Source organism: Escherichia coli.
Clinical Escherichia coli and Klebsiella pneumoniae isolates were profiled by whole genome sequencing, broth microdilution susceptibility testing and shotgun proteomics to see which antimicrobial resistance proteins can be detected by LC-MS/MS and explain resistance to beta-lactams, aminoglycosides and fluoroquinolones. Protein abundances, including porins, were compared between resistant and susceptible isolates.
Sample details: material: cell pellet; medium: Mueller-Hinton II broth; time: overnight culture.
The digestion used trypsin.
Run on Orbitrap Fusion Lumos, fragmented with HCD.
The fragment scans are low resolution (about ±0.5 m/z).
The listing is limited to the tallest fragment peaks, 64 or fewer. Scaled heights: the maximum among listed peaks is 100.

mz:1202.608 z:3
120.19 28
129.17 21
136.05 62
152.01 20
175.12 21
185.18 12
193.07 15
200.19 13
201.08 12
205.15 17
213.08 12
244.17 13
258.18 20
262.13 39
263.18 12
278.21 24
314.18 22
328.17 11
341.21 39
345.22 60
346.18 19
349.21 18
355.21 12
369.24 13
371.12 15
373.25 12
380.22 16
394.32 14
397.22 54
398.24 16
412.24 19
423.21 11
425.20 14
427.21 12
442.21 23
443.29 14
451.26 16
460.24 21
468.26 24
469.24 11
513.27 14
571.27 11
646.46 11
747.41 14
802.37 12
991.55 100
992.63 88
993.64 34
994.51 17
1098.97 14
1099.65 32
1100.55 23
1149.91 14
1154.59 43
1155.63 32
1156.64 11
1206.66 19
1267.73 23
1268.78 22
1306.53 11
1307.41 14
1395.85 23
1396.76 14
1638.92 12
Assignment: FGGYAQSGLLAEITPDKAFQDKLYPFTWDAVR as its M+1 isotope, probability 55%; FGGYAQSGLLAEITPDKAFQ(+0.98)DKLYPFTWDAVR, probability 20%
Precursor neutral mass: 3604.802 Da (M+1 peak)
Interpreted peaks (best match):
120.19 28 <Imm-F>
129.17 21 <?>
136.05 62 <Imm-Y>
152.01 20 <?>
175.12 21 <y1>
185.18 12 <?>
193.07 15 <?>
200.19 13 <?>
201.08 12 <?>
205.15 17 <b2>
213.08 12 <b4^2>
244.17 13 <b3-18>
258.18 20 <?>
262.13 39 <b3>
263.18 12 <?>
278.21 24 <?>
314.18 22 <?>
328.17 11 <y3-17>
341.21 39 <?>
345.22 60 <y3>
346.18 19 <?>
349.21 18 <?>
355.21 12 <?>
369.24 13 <?>
371.12 15 <?>
373.25 12 <?>
380.22 16 <?>
394.32 14 <?>
397.22 54 <a4>
398.24 16 <?>
412.24 19 <?>
423.21 11 <?>
425.20 14 <b4>
427.21 12 <?>
442.21 23 <y4-18>
443.29 14 <?>
451.26 16 <?>
460.24 21 <y4>
468.26 24 <a5>
469.24 11 <?>
513.27 14 <?>
571.27 11 <?>
646.46 11 <y5>
747.41 14 <y6>
802.37 12 <?>
991.55 100 <y8>
992.63 88 <?>
993.64 34 <?>
994.51 17 <?>
1098.97 14 <y18^2>
1099.65 32 <?>
1100.55 23 <?>
1149.91 14 <y19^2>
1154.59 43 <y9>
1155.63 32 <y9 13C>
1156.64 11 <?>
1206.66 19 <?>
1267.73 23 <y10>
1268.78 22 <y10 13C>
1306.53 11 <y22^2>
1307.41 14 <?>
1395.85 23 <y11>
1396.76 14 <y11 13C>
1638.92 12 <y13>